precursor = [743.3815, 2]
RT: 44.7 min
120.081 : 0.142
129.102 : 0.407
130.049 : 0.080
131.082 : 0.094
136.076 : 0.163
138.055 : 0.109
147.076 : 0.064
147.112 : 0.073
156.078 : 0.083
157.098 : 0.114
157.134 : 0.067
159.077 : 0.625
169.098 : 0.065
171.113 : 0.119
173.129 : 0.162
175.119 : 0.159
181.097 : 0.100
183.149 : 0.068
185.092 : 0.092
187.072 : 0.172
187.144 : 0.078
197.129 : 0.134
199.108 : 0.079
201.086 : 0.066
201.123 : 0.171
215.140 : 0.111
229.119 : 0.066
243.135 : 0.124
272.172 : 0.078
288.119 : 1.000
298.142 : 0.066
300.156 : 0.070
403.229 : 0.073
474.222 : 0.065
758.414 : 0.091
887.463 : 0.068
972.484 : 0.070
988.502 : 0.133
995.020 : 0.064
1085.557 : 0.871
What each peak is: 175.119 (y(1)); 272.172 (y(2)); 972.484 (y(9)); 1085.557 (y(10)); 243.135 (b(2)); 215.140 (a(2))
Possible sequences:
1) EIASLAAENLDSPR	likely, 65%
Measured neutral mass: 1484.748 Da

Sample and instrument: Conditions of this sample: material: conidial surface peptides (trypsin shaving); medium: potato dextrose agar. Digestion enzyme: trypsin. The spectra were recorded on Q Exactive HF.